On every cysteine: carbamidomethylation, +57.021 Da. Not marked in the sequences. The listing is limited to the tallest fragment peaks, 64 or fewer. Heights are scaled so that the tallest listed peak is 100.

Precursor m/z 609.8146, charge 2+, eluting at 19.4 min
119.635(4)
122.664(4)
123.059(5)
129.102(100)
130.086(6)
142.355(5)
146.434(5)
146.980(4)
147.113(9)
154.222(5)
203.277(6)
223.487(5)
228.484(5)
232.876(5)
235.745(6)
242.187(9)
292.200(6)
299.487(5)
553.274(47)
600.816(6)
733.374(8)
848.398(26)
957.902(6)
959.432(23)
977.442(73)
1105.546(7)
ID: IKEDEENTLK - 99%
Molecular formula: C51H87N13O21
Calculated monoisotopic mass: 1217.6139 Da
Precursor error: +0.6 ppm
Bond coverage: 6 of 9
Protein: Uncharacterized protein (Fjoh_3033, A5FFF9)
Protein positions: 325-334
Protein's organism: Flavobacterium johnsoniae
Measured neutral mass: 1217.615 Da
Order taken from the database: E5-T8
Annotation: 147.11 = y1+, 733.37 = y6+, 848.40 = y7+, 977.44 = y8+, 1105.55 = y9+, 553.27 = y9++, 242.19 = b2+, 959.43 = b8+, 129.10 = y1-H2O+, 130.09 = y1-NH3+, 600.82 = precursor-H2O++

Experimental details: The origin of the sample is Flavobacterium johnsoniae UW101. The sample: strain: UW101; extract: SDS-PAGE gel bands, trypsin digest. Digestion: trypsin. These spectra were measured on Orbitrap Fusion Lumos.